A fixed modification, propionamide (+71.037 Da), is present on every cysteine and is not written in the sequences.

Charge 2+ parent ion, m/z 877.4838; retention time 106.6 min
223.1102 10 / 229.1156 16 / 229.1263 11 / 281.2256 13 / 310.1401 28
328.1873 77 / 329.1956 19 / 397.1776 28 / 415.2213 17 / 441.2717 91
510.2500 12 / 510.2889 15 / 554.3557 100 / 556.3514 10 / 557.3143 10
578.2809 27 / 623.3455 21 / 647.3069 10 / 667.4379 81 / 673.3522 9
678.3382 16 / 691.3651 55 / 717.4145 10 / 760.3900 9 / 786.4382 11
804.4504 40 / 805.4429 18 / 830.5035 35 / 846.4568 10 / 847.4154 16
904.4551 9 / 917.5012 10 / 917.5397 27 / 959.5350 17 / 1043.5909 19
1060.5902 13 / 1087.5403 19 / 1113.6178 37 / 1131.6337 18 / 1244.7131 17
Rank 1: DLVILLYETALLSSGF
Posterior probability: 99%
Formula: C83H132N16O25 | Theoretical neutral mass: 1752.9550 Da | Backbone bonds with an ion: 13 of 15 | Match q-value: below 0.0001 | Precursor neutral mass: 1752.953 Da | Residues the ladder does not order: D1-L2, G15-F16
Peak labels: b5 at 554.3557, b4 at 441.2717, b6 at 667.4379, b3 at 328.1873, b10-H2O at 1113.6178, b7 at 830.5035, y4 at 397.1776, y3 at 310.1401, y6 at 623.3455, y10 at 1087.5403, b10 at 1131.6337, int(ETAL) at 415.2213, b11 at 1244.7131, b8 at 959.5350, b2 at 229.1156, b9 at 1060.5902, y5 at 510.2500, y2 at 223.1102

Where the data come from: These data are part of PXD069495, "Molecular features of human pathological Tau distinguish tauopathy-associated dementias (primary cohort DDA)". Species: Homo sapiens. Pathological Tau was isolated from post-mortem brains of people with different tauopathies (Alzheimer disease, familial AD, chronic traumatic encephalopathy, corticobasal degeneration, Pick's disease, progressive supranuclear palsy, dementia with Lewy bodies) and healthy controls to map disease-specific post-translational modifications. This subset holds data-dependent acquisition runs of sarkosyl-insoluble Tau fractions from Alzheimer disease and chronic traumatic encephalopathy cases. Conditions of this sample: material: cerebral cortex; clinical group: chronic traumatic encephalopathy; extract: sarkosyl-insoluble fraction. Digestion was done with trypsin. MS/MS acquired on timsTOF Pro.